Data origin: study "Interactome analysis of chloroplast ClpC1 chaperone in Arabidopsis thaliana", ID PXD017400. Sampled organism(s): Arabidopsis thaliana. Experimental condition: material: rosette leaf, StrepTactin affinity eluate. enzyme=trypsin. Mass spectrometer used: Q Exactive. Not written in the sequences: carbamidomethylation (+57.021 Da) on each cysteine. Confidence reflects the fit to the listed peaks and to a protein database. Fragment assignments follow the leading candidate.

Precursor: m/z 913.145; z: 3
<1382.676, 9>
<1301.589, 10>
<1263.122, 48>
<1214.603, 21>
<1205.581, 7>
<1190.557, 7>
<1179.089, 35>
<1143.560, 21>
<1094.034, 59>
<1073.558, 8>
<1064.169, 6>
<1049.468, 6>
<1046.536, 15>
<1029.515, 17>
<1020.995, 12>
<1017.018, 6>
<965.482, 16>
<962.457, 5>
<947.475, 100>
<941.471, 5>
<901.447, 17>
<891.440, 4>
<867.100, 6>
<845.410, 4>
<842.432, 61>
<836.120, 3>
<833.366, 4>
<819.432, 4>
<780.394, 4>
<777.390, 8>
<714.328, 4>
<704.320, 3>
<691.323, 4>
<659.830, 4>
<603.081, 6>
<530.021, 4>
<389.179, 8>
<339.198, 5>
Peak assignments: 1094.03 = y18^2, 1263.12 = y22^2, 1179.09 = y20^2, 1143.56 = y19^2, 1214.60 = y21^2, 1029.52 = y17^2, 901.45 = y15^2, 965.48 = y16^2, 1021.00 = y17-NH3^2, 1301.59 = y11-NH3, 1205.58 = y21-H2O^2, 1190.56 = y10, 962.46 = y8, 780.39 = y13^2, 691.32 = y6
Proposed sequence: LVPAAVEQQLEQLQIDRDAEEQSK (prob. 99%)
Formula: C116H193N33O43 | Explained intensity: 50% | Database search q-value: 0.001 | Measured neutral mass: 2736.413 Da | Peptide ends: one end was not made by the enzyme | Stretches of unproven order: L1-V2, L10-E11, Q12-Q14, I15-D16, R17-D18, A19-K24